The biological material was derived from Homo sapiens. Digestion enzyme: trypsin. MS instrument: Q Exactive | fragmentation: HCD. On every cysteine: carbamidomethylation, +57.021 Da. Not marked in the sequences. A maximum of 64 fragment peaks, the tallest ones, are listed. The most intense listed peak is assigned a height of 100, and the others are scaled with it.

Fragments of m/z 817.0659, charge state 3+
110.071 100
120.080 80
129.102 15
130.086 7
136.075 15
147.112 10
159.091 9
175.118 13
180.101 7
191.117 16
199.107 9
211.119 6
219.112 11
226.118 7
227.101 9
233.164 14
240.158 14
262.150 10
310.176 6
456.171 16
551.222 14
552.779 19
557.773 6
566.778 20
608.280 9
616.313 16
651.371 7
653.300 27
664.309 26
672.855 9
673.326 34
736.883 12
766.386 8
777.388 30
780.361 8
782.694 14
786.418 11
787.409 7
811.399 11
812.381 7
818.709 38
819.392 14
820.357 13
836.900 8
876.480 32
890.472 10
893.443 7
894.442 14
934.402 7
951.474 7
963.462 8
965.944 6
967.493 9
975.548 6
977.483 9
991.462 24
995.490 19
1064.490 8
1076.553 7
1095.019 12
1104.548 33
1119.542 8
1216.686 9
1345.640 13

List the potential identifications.
FLSCRPTEIPENDILLCESR
Reliability: 99%

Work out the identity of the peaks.
120.080: imm(F)
175.118: y1
233.164: a2
262.150: y2
456.171: int PEND
551.222: y4
552.779: b9^2+
664.309: y5
673.326: y11^2+
777.388: y6
780.361: b13^2+
836.900: b14^2+
890.472: y7
893.443: b15^2+
963.462: a8
991.462: b8
1076.553: a9
1095.019: y18^2+
1104.548: b9
1119.542: y9
1345.640: y11

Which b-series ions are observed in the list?
b8, b9, b13, b14 and b15.

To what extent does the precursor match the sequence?
The error is -0.8 ppm relative to the theoretical m/z of 817.0665.

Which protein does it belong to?
Protein polybromo-1 (PBRM1, Q86U86), residues 1241 to 1260.